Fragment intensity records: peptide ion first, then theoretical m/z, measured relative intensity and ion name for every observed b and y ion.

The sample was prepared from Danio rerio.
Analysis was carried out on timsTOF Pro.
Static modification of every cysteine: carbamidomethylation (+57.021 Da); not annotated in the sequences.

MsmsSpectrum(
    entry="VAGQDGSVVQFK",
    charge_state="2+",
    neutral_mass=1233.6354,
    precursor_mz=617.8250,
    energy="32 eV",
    mz=[228.134, 294.181, 356.193, 422.240, 471.220, 521.308, 615.273, 620.377, 707.409, 714.342, 764.430, 813.410, 879.457, 1007.516, 1064.537, 1088.537, 1135.574],
    height=[260, 107, 175, 999, 587, 112, 112, 184, 426, 188, 309, 81, 340, 170, 188, 107, 331],
    annotation=["b3+", "y2+", "b4+", "y3+", "b5+", "y4+", "b7+", "y5+", "y6+", "b8+", "y7+", "b9+", "y8+", "y9+", "y10+", "b11+", "y11+"]
)

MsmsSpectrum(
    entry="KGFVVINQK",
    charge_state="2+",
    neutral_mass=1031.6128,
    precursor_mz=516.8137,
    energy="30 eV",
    mz=[186.124, 275.171, 333.192, 389.214, 432.261, 502.298, 531.329, 601.367, 644.413, 700.435, 758.456, 847.504, 886.515, 904.525],
    height=[176, 124, 596, 999, 540, 596, 570, 544, 334, 412, 197, 330, 94, 339],
    annotation=["b2+", "y2+", "b3+", "y3+", "b4+", "y4+", "b5+", "y5+", "b6+", "y6+", "b7+", "y7+", "b8+", "y8+"]
)

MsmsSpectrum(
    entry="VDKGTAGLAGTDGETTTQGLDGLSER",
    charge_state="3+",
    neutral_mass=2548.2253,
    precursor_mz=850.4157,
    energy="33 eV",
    mz=[304.162, 371.708, 391.194, 400.219, 407.227, 487.749, 501.267, 504.278, 538.273, 543.775, 561.299, 572.286, 572.304, 588.796, 629.325, 636.807, 639.320, 676.326, 687.331, 703.842, 737.855, 742.409, 788.378, 789.410, 813.446, 846.432, 852.408, 868.900, 870.468, 880.919, 904.419, 937.461, 960.961, 971.516, 974.490, 989.472, 994.974, 1024.990, 1075.514, 1075.538, 1080.027, 1086.543, 1123.543, 1176.585, 1188.064, 1272.607, 1277.633, 1406.676, 1474.702],
    height=[118, 300, 552, 276, 300, 558, 153, 129, 288, 59, 776, 129, 300, 294, 176, 294, 517, 494, 464, 411, 76, 176, 135, 464, 417, 999, 194, 323, 306, 235, 112, 323, 200, 153, 217, 429, 294, 329, 112, 206, 247, 223, 182, 135, 235, 59, 141, 247, 170],
    annotation=["y2+", "b8++", "y3+", "b4+", "b9++", "y9++", "b5+", "y4+", "y10++", "b12++", "y5+", "b13++", "b6+", "y11++", "b7+", "b14++", "y12++", "y6+", "b15++", "y13++", "b16++", "b8+", "b17++", "y7+", "b9+", "y8+", "b18++", "y17++", "b10+", "b19++", "y18++", "b20++", "y19++", "b11+", "y9+", "y20++", "b21++", "y21++", "y22++", "y10+", "b23++", "b12+", "b24++", "y11+", "b25++", "b14+", "y12+", "y13+", "b16+"]
)

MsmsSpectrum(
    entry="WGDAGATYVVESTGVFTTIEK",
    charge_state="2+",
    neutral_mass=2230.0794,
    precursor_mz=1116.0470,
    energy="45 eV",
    mz=[276.155, 359.135, 389.239, 430.172, 487.194, 490.287, 558.231, 591.335, 659.278, 738.403, 822.342, 837.472, 894.493, 921.410, 995.541, 1020.479, 1082.573, 1149.521, 1211.615, 1236.553, 1310.684, 1493.691],
    height=[324, 436, 295, 676, 295, 324, 999, 746, 506, 915, 506, 155, 436, 141, 310, 647, 281, 295, 155, 141, 605, 281],
    annotation=["y2+", "b3+", "y3+", "b4+", "b5+", "y4+", "b6+", "y5+", "b7+", "y6+", "b8+", "y7+", "y8+", "b9+", "y9+", "b10+", "y10+", "b11+", "y11+", "b12+", "y12+", "b15+"]
)

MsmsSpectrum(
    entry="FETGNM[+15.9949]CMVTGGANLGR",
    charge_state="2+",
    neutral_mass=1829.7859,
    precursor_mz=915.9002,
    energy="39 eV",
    mz=[232.140, 345.224, 459.267, 530.305, 587.326, 644.347, 696.266, 745.395, 844.464, 856.296, 975.504, 1086.405, 1135.535, 1187.453],
    height=[901, 423, 348, 836, 478, 369, 586, 500, 999, 109, 217, 119, 206, 119],
    annotation=["y2+", "y3+", "y4+", "y5+", "y6+", "y7+", "b6+", "y8+", "y9+", "b7+", "y10+", "b9+", "y11+", "b10+"]
)

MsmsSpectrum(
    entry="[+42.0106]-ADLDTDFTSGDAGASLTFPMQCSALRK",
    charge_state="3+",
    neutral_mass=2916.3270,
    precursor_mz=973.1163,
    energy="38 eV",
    mz=[229.082, 303.214, 342.166, 416.298, 431.732, 457.193, 487.335, 497.252, 545.778, 558.241, 574.367, 619.313, 669.836, 673.268, 726.379, 734.398, 769.895, 805.413, 820.336, 833.924, 862.456, 869.442, 921.384, 926.956, 955.467, 993.497, 998.983, 1008.416, 1049.506, 1065.437, 1090.550, 1123.041, 1180.464, 1180.554, 1231.078, 1237.618, 1288.591, 1338.666, 1345.133],
    height=[47, 129, 964, 103, 245, 999, 159, 47, 82, 267, 198, 400, 228, 340, 146, 86, 202, 129, 47, 224, 116, 280, 465, 47, 336, 77, 95, 202, 190, 86, 103, 194, 86, 349, 198, 95, 95, 47, 181],
    annotation=["b2+", "y2+", "b3+", "y3+", "y7++", "b4+", "y4+", "y8++", "y9++", "b5+", "y5+", "y10++", "y11++", "b6+", "y12++", "y6+", "y13++", "y14++", "b7+", "y15++", "y7+", "y16++", "b8+", "y17++", "y18++", "y8+", "y19++", "b9+", "y20++", "b10+", "y9+", "y21++", "b11+", "y22++", "y23++", "y10+", "y24++", "y11+", "y25++"]
)

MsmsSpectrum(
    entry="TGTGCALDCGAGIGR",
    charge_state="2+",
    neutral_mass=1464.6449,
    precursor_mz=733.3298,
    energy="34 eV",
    mz=[232.140, 260.124, 345.224, 402.246, 473.283, 477.176, 530.305, 548.213, 661.297, 690.335, 776.324, 805.362, 918.446, 989.483, 1149.514, 1206.535, 1234.519],
    height=[939, 859, 799, 699, 599, 799, 719, 180, 220, 999, 180, 899, 420, 939, 659, 180, 460],
    annotation=["y2+", "b3+", "y3+", "y4+", "y5+", "b5+", "y6+", "b6+", "b7+", "y7+", "b8+", "y8+", "y9+", "y10+", "y11+", "y12+", "b13+"]
)

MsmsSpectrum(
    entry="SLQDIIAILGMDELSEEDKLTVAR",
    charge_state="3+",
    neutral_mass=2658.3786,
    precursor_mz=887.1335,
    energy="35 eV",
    mz=[201.123, 329.182, 444.209, 446.272, 557.293, 559.356, 574.301, 670.377, 687.451, 741.414, 802.478, 818.398, 846.909, 854.498, 903.451, 959.993, 967.582, 995.512, 1024.604, 1052.054, 1060.563, 1108.596, 1147.595, 1166.109, 1230.139, 1260.679, 1692.811],
    height=[434, 271, 844, 139, 999, 170, 364, 767, 356, 263, 70, 449, 457, 279, 248, 434, 248, 310, 232, 565, 77, 527, 85, 310, 333, 77, 70],
    annotation=["b2+", "b3+", "b4+", "y4+", "b5+", "y5+", "y10++", "b6+", "y6+", "b7+", "y7+", "y14++", "y15++", "b8+", "y16++", "y17++", "b9+", "y18++", "b10+", "y19++", "y9+", "y20++", "y10+", "y21++", "y22++", "y11+", "y15+"]
)

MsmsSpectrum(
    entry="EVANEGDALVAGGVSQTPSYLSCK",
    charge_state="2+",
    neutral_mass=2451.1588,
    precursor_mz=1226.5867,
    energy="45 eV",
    mz=[229.118, 300.155, 307.143, 394.175, 414.198, 507.260, 543.241, 600.262, 670.323, 715.289, 757.355, 786.326, 854.408, 899.411, 955.455, 998.479, 1069.516, 1083.514, 1126.537, 1170.546, 1183.559, 1269.614, 1282.627, 1326.636, 1369.659, 1383.657, 1454.694, 1497.718, 1553.763, 1598.766, 1695.818],
    height=[91, 57, 219, 794, 237, 343, 193, 125, 133, 442, 57, 442, 999, 468, 567, 791, 325, 172, 151, 580, 127, 23, 143, 99, 91, 177, 247, 49, 117, 133, 104],
    annotation=["b2+", "b3+", "y2+", "y3+", "b4+", "y4+", "b5+", "b6+", "y5+", "b7+", "y6+", "b8+", "y7+", "b9+", "y8+", "b10+", "b11+", "y9+", "b12+", "y10+", "b13+", "y11+", "b14+", "y12+", "b15+", "y13+", "y14+", "b16+", "y15+", "b17+", "b18+"]
)

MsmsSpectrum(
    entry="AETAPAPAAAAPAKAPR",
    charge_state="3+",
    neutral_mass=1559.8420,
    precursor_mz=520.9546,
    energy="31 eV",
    mz=[201.087, 272.172, 302.135, 320.200, 343.209, 355.719, 373.172, 391.238, 426.756, 462.275, 471.304, 510.801, 541.262, 542.341, 546.320, 594.846, 630.365, 639.394, 710.431, 780.389, 781.468, 852.505, 923.542, 1020.595, 1091.632, 1188.685],
    height=[16, 142, 216, 57, 313, 168, 69, 112, 149, 184, 122, 999, 81, 147, 136, 152, 66, 901, 248, 19, 138, 338, 105, 105, 18, 18],
    annotation=["b2+", "y2+", "b3+", "y6++", "y3+", "y7++", "b4+", "y8++", "y9++", "y10++", "y4+", "y11++", "b6+", "y5+", "y12++", "y13++", "y14++", "y6+", "y7+", "b9+", "y8+", "y9+", "y10+", "y11+", "y12+", "y13+"]
)

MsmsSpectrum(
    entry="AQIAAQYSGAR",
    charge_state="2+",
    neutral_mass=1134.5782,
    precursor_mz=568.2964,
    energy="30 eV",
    mz=[200.103, 246.156, 303.178, 313.187, 384.224, 390.210, 455.261, 553.273, 583.320, 681.331, 746.383, 752.369, 823.406, 833.415, 936.490, 1064.548],
    height=[58, 17, 24, 161, 86, 106, 43, 341, 7, 328, 29, 602, 999, 11, 618, 4],
    annotation=["b2+", "y2+", "y3+", "b3+", "b4+", "y4+", "b5+", "y5+", "b6+", "y6+", "b7+", "y7+", "y8+", "b8+", "y9+", "y10+"]
)

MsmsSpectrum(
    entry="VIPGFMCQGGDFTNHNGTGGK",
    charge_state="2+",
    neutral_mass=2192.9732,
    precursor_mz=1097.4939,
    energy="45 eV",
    mz=[419.225, 514.302, 533.268, 670.327, 784.370, 805.374, 885.417, 1032.486, 1389.614],
    height=[999, 831, 393, 225, 606, 225, 112, 359, 101],
    annotation=["y5+", "b5+", "y6+", "y7+", "y8+", "b7+", "y9+", "y10+", "y14+"]
)